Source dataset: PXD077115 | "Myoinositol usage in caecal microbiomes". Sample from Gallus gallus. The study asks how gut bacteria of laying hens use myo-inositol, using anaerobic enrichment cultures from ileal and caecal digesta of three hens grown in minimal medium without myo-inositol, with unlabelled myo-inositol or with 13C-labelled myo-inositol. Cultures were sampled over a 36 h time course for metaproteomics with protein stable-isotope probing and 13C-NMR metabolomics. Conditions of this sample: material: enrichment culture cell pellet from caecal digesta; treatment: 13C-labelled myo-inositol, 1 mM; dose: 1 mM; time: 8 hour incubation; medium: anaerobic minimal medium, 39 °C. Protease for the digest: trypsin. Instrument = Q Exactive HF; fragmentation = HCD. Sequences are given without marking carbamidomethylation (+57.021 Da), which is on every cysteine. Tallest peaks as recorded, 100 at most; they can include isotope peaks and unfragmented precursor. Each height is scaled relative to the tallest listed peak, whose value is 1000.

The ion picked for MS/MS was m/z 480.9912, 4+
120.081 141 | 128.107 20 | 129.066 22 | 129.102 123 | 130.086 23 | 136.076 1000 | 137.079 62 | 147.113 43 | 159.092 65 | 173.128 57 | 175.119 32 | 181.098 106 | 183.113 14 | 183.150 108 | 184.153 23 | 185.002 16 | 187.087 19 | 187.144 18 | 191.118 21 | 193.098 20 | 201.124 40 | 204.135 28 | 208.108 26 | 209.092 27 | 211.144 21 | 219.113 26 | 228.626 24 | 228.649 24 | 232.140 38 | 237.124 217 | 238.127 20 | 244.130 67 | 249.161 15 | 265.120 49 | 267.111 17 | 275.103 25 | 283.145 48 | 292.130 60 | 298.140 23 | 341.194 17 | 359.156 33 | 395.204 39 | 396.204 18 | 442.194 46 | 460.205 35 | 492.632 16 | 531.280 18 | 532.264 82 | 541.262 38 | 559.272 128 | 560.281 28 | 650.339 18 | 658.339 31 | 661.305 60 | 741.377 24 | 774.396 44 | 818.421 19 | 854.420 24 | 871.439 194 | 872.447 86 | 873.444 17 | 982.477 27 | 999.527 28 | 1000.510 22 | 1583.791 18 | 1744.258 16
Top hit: KDDTVVTYQPLEHYGR
Est. probability: 0.99
Other candidates: none in contention
Modifications: none | Elemental formula: C85H129N23O28 | Calculated monoisotopic mass: 1919.9377 Da | Explained intensity: 72% | Cleavages seen: 12 of 15 | Order not fixed by the main ion series: K1-D2, T7-Q9
Fragment assignments:
136.076: Y immonium
137.079: Y immonium M+1
173.128: int(TV-CO)
175.119: y1
183.113: int(TV-H2O)
183.150: int(PL-CO)
184.153: int(PL-CO) M+1
201.124: int(TV)
211.144: int(PL)
232.140: y2
237.124: int(TY-CO)
238.127: int(TY-CO) M+1
244.130: b2
265.120: int(TY)
267.111: int(EH)
292.130: int(YQ)
359.156: b3
395.204: y3
396.204: y3 M+1
442.194: b4-H2O
460.205: b4
531.280: a5
532.264: y4
541.262: b5-H2O
559.272: b5
658.339: b6
661.305: y5
741.377: b7-H2O
774.396: y6
854.420: y7-NH3
871.439: y7
872.447: y7 M+1
873.444: y7 M+2
982.477: y8-NH3